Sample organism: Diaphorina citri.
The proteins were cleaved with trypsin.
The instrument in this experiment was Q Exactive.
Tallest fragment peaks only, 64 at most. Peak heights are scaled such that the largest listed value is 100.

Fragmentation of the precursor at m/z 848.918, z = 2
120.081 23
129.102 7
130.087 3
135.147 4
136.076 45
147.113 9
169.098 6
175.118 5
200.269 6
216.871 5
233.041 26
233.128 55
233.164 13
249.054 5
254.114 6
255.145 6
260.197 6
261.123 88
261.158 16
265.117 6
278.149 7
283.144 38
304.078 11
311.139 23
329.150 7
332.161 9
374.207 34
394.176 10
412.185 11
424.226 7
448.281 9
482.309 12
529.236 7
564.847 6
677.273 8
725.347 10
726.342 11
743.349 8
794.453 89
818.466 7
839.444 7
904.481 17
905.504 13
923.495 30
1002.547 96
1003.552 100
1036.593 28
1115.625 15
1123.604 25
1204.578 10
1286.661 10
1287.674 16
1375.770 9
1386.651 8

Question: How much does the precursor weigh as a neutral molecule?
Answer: A neutral mass of 1695.821 Da follows from (m/z − 1.00728) × 2.

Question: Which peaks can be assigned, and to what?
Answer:
147.113 → y1 +K
260.197 → y2 +I
818.466 → y7
905.504 → y8 +S
1002.547 → y9 +P
1115.625 → y10 +L
1375.770 → y12 +PY
129.102 → y1-H2O
130.087 → y1-NH3
233.041 → b2-H2O
304.078 → b3-H2O
677.273 → b6-H2O
332.161 → internal APY
374.207 → internal PYL
136.076 → imm Y
1003.552 → y9 M+1

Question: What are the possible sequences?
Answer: C(mmts)TAPYLPSTENTIIK, probability 99%